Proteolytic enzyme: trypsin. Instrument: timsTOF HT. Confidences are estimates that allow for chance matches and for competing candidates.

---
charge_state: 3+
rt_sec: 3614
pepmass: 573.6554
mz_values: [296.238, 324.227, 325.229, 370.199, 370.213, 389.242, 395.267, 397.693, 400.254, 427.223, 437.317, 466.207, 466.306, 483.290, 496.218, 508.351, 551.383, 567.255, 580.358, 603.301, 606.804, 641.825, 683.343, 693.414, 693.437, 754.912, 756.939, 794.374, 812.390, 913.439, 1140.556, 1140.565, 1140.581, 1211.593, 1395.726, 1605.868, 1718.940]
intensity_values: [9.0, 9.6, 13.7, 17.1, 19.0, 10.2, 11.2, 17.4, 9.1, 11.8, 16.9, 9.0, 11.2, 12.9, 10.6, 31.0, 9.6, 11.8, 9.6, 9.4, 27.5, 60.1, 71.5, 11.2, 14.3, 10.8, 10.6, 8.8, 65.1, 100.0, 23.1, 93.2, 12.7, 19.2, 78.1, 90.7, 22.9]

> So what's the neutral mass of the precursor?
1717.944 Da, where the mass equals 3 times (m/z − 1.00728).

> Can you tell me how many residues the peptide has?
Its length is 18 residues.

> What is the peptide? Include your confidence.
LPIIAAGGITEGAHAAEK
Confidence: confident, 99%

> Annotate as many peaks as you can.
[(296.238, "a3+"), (324.227, "b3+"), (395.267, "int(PIIA)"), (397.693, "y8-H2O++"), (437.317, "b4+"), (466.306, "int(PIIAA)"), (508.351, "b5+"), (641.825, "y14++"), (683.343, "y7+"), (693.437, "b8+"), (754.912, "y16++"), (794.374, "y8-H2O+"), (812.390, "y8+"), (913.439, "y9+"), (1140.565, "y12+"), (1211.593, "y13+"), (1395.726, "y15+"), (1605.868, "y17+"), (1718.940, "p+")]

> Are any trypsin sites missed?
No missed cleavages.

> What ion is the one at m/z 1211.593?
m/z 1211.593, ion y13+, the last 13 residues (AGGITEGAHAAEK), charge 1+.

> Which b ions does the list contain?
b3, b4, b5 and b8.